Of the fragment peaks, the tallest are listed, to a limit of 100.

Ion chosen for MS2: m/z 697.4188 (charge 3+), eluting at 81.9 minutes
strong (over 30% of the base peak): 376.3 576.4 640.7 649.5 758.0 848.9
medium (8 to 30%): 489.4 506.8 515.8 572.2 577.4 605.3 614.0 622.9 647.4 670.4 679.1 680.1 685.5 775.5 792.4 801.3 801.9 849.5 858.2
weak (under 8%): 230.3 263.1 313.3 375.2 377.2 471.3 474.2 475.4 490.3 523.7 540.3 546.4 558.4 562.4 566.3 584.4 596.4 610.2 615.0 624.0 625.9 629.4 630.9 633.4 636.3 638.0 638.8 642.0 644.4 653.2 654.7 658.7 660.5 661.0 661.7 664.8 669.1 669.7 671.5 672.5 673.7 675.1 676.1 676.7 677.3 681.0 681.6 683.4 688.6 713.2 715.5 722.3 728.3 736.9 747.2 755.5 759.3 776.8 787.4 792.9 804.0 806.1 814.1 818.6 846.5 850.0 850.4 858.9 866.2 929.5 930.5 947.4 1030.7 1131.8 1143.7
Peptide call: [+229.1629]-ADVSLTTLLTAQASLK[+229.1629] - 99%
Formula: C87[13C]8H166N20[15N]2O29; Theoretical neutral mass: 2089.2400 Da; Precursor mass error: -2.6 ppm; Matched intensity: 55%; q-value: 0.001; Residues the ladder does not order: A1-L5, T6-L8
Interpreted peaks: 376.3 y1; 489.4 y2; 576.4 y3; 647.4 y4; 775.5 y5; 846.5 y6; 715.5 b5; 1030.7 b8; 515.8 b8++; 1143.7 b9; 572.2 b9++; 622.9 b10++; 758.0 b13++; 801.3 b14++; 858.2 b15++; 471.3 y2-H2O; 558.4 y3-H2O; 929.5 y7-H2O; 584.4 b4-H2O; 506.8 b8-H2O++; 614.0 b10-H2O++; 649.5 b11-H2O++; 792.4 b14-H2O++; 848.9 b15-H2O++; 377.2 y1 M+1; 490.3 y2 M+1; 577.4 y3 M+1; 930.5 y7-H2O M+1

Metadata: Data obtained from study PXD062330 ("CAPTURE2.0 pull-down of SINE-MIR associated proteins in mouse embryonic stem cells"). The sample is from Mus musculus. The sample: strain: embryonic stem cells; material: cells; extract: CAPTURE2.0 biotin pull-down (biotinylated dCas9 with MIR-targeting sgRNAs). Digestion protease: trypsin. The instrument was Orbitrap Eclipse, and the fragmentation method was CID. Expect fragment mass errors of up to 0.5 m/z.